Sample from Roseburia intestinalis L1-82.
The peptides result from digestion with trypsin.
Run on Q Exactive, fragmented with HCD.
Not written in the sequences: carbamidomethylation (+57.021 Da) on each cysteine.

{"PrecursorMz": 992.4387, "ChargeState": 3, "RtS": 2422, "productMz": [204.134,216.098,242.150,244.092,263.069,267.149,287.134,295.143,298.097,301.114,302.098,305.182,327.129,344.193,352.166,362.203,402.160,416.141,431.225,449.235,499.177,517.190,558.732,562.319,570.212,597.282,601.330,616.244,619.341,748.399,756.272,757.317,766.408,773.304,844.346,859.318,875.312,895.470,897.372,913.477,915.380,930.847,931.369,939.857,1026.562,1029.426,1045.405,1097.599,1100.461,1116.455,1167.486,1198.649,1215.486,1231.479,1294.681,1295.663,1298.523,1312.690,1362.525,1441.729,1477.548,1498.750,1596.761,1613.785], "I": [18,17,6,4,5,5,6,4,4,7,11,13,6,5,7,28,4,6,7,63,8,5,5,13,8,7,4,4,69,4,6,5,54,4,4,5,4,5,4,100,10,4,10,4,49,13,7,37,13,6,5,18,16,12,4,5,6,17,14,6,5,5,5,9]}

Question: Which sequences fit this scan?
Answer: GIASMHCSANADM(+15.99)N(+0.98)GENTAIFFGLSGTGK - 0.99

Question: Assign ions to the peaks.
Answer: 204.134: y2, 305.182: y3, 362.203: y4, 449.235: y5, 562.319: y6, 619.341: y7, 766.408: y8, 913.477: y9, 1026.562: y10, 1097.599: y11, 1198.649: y12, 1312.690: y13, 1441.729: y14, 1498.750: y15, 1613.785: y16, 242.150: b3, 597.282: b6, 757.317: b7, 844.346: b8, 915.380: b9, 1029.426: b10, 1100.461: b11, 1215.486: b12, 1362.525: b13, 1477.548: b14, 939.857: b18^2+, 344.193: y4-H2O, 431.225: y5-H2O, 601.330: y7-H2O, 748.399: y8-H2O, 895.470: y9-H2O, 1294.681: y13-H2O, 1295.663: y13-NH3, 1596.761: y16-NH3, 897.372: b9-H2O, 1298.523: b13-CH4SO, 930.847: b18-H2O^2+, 216.098: internal NT, 244.092: internal EN, 263.069: internal DM(+15.99), 267.149: internal FF-CO, 287.134: internal NTA, 295.143: internal FF, 298.097: internal HC, 301.114: internal NAD, 302.098: internal N(+0.98)GE, 352.166: internal FFG, 402.160: internal GENT, 416.141: internal N(+0.98)GEN

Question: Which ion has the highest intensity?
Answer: m/z 913.477 represents y9, namely the last 9 residues (FFGLSGTGK), charge 1+.